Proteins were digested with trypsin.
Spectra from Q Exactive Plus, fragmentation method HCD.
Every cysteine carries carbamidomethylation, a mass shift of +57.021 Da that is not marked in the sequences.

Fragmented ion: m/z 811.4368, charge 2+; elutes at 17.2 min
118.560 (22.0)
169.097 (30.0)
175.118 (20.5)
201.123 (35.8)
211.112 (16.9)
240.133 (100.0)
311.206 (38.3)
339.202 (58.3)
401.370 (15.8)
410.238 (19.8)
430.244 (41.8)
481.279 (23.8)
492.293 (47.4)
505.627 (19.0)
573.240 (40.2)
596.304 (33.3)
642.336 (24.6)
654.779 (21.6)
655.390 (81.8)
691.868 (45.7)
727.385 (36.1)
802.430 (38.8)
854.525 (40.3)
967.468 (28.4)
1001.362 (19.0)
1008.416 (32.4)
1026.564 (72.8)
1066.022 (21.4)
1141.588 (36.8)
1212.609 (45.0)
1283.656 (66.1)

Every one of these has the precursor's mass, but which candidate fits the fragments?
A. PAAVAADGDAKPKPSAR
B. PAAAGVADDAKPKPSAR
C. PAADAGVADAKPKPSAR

Candidate A.

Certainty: confident
Marked peaks: b2 = 169.097; y1 = 175.118; b3 = 240.133; a4 = 311.206; b4 = 339.202; b5 = 410.238; y4 = 430.244; b6 = 481.279; b7 = 596.304; y13^2 = 642.336; y6 = 655.390; y14^2 = 691.868; y15^2 = 727.385; precursor-18^2 = 802.430; y8 = 854.525; b11 = 967.468; y10 = 1026.564; y11 = 1141.588; y13 = 1283.656